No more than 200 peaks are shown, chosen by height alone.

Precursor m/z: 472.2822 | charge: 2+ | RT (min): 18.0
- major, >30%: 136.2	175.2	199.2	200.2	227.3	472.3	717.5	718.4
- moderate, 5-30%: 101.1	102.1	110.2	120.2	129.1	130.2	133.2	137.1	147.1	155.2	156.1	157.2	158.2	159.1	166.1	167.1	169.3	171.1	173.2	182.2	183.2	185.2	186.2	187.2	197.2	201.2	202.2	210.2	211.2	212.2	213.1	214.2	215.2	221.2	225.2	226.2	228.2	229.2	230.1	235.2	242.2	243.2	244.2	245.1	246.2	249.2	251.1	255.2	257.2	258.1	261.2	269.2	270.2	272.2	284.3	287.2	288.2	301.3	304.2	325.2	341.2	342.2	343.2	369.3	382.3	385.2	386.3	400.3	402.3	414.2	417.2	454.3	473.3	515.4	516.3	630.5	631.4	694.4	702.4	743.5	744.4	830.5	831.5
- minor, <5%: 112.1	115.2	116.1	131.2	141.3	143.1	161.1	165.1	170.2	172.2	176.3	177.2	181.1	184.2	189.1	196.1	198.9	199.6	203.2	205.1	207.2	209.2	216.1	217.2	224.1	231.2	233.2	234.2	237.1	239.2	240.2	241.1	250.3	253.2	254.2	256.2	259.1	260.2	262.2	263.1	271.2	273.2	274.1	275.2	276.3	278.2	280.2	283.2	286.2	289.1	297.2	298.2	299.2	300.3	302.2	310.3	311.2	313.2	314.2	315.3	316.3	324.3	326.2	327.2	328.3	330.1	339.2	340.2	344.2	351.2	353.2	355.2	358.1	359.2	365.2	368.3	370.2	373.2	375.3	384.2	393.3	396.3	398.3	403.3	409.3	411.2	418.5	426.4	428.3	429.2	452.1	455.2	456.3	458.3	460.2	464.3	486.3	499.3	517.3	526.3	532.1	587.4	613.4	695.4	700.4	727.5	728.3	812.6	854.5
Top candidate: ILSNVIER
Confidence in the match: 99%
Modifications: none; Chemical formula: C41H74N12O13; Matched intensity: 26%; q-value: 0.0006; From protein: Probable Ufm1-specific protease 2 (413447, A0A7M7GNJ1); Protein positions: 7-14
Identified fragments:
157.2 → y1-H2O
175.2 → y1
199.2 → a2
227.3 → b2
304.2 → y2
417.2 → y3
630.5 → y5
631.4 → y5 iso1
717.5 → y6
718.4 → y6 iso1
830.5 → y7

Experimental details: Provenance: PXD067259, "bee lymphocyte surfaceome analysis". Derived from Apis mellifera. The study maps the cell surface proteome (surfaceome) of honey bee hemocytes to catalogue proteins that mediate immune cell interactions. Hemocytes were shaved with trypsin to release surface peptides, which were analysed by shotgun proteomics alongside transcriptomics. Conditions of this sample: material: hemocytes; extract: cell-surface tryptic shaving peptides. Proteins were subjected to digestion with trypsin. Measured on Orbitrap Exploris 240 (HCD). MS2 resolution: low (0.5 m/z tolerance).